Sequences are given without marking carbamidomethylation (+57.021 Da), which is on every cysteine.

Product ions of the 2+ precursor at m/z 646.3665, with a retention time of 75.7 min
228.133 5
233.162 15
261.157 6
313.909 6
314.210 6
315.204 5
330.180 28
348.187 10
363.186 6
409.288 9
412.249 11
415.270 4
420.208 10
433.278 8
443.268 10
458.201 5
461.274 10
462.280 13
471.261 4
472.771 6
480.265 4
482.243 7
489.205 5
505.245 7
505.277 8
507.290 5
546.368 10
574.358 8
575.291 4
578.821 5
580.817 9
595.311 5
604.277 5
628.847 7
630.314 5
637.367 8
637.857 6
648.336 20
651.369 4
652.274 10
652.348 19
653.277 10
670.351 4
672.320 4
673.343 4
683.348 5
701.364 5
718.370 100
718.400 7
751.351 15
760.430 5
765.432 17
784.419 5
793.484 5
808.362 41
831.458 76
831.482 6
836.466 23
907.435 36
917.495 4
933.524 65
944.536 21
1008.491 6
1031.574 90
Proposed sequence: LFSLLANIGDTK
Confidence: 99%
Modified residues: none; Calculated monoisotopic mass: 1290.7184 Da; Share of listed intensity explained: 49%; Bond coverage: 6 of 11; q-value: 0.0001; Observed mass: 1290.718 Da
Ions assigned: {"y7": 718.370, "y10": 1031.574, "y8": 831.458, "b3-18": 330.180, "y9": 944.536, "a2": 233.162, "y4": 420.208, "b3": 348.187, "b4": 461.274, "b4-18": 443.268, "y11-18^2+": 580.817, "p-18^2+": 637.367, "b5": 574.358, "a4": 433.278, "y3": 363.186, "y9^2+": 472.771, "p-17^2+": 637.857, "b2": 261.157, "y6-17": 630.314, "internal-NI": 228.133, "y10-18^2+": 507.290}

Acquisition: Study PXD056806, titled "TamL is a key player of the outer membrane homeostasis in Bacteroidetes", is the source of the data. Derived from Flavobacterium johnsoniae. Sample conditions: medium: CYE medium. The enzyme used for digestion was trypsin. The measurements were made on timsTOF Pro.